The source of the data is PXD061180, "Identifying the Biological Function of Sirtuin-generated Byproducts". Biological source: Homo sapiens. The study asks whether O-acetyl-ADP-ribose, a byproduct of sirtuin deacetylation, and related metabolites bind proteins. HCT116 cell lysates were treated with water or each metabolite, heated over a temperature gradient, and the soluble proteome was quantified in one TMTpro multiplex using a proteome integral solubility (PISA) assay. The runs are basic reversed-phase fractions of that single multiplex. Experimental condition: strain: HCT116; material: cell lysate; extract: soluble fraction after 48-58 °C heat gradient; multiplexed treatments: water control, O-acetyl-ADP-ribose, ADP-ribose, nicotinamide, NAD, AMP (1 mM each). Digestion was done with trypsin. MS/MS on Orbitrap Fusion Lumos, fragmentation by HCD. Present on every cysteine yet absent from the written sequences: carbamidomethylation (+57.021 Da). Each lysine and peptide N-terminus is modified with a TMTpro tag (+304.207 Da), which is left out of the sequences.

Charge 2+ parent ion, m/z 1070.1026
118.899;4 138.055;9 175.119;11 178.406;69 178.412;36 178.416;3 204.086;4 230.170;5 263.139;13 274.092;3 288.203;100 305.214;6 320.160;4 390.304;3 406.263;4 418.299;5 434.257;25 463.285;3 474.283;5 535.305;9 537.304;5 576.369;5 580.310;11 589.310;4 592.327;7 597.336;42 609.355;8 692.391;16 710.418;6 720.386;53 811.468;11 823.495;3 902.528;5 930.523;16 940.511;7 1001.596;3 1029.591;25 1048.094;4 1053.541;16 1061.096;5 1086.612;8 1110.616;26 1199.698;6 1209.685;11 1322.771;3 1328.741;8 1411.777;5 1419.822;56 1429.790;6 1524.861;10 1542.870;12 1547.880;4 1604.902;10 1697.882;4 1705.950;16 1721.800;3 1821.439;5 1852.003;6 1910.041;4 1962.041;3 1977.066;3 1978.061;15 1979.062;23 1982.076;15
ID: ETGQPLVGIETLPPDLR (confidence 0.99)
Formula: C89[13C]7H160N22[15N]2O30
Calculated mass: 2138.1908 Da
Precursor mass error: -0.1 ppm
Matched intensity: 66%
Bond coverage: 14 of 16
Source protein: Ubiquitin carboxyl-terminal hydrolase 25 (USP25, Q9UHP3)
Location: 670-686
Taxon: Homo sapiens
Explained peaks:
118.899;4[none] 138.055;9[none] 175.119;11[y1] 178.406;69[none] 178.412;36[none] 178.416;3[none] 204.086;4[none] 230.170;5[none] 263.139;13[none] 274.092;3[none] 288.203;100[y2] 305.214;6[intact tag] 320.160;4[none] 390.304;3[none] 406.263;4[a1] 418.299;5[none] 434.257;25[b1] 463.285;3[none] 474.283;5[none] 535.305;9[b2] 537.304;5[none] 576.369;5[none] 580.310;11[y5-NH3] 589.310;4[none] 592.327;7[b3] 597.336;42[y5] 609.355;8[none] 692.391;16[a4] 710.418;6[y6] 720.386;53[b4] 811.468;11[y7] 823.495;3[none] 902.528;5[a6] 930.523;16[b6] 940.511;7[y8] 1001.596;3[a7] 1029.591;25[b7] 1048.094;4[none] 1053.541;16[none] 1061.096;5[p-H2O(2+)] 1086.612;8[b8] 1110.616;26[y10] 1199.698;6[b9] 1209.685;11[y11] 1322.771;3[y12] 1328.741;8[b10] 1411.777;5[b11-H2O] 1419.822;56[y13] 1429.790;6[b11] 1524.861;10[b12-H2O] 1542.870;12[b12] 1547.880;4[y14] 1604.902;10[y15] 1697.882;4[none] 1705.950;16[y16] 1721.800;3[none] 1821.439;5[none] 1852.003;6[b15] 1910.041;4[none] 1962.041;3[none] 1977.066;3[none] 1978.061;15[none] 1979.062;23[none] 1982.076;15[none]